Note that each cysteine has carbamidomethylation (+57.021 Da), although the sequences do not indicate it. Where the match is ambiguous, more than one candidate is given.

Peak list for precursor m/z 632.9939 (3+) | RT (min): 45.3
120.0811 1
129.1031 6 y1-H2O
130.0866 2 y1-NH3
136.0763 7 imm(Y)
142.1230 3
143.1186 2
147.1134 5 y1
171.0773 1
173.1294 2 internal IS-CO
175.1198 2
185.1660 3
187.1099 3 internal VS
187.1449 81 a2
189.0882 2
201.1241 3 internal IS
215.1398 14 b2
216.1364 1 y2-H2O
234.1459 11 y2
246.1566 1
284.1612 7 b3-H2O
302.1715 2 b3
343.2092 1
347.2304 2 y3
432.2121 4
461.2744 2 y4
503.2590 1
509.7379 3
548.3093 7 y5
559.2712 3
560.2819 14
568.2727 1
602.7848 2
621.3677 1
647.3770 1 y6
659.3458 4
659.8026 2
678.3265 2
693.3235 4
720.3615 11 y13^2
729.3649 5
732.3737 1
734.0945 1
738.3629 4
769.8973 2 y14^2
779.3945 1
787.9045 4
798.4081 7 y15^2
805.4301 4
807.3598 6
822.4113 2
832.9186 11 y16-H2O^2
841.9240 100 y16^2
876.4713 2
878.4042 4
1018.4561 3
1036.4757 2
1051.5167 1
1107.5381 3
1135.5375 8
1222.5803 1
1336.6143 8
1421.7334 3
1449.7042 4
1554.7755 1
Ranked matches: {"TISGVYRDEAGTVSNISK": 0.99}
Molecular formula: C80H133N23O30; Calculated monoisotopic mass: 1895.9589 Da; Precursor mass error: +0.5 ppm; Explained intensity: 69%; Bonds covered: 10 of 17; Measured neutral mass: 1895.960 Da; Order not shown by the fragments: T1-I2, Y6-T12

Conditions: Digestion: trypsin. Instrument used: Q Exactive. Fragmentation used: HCD.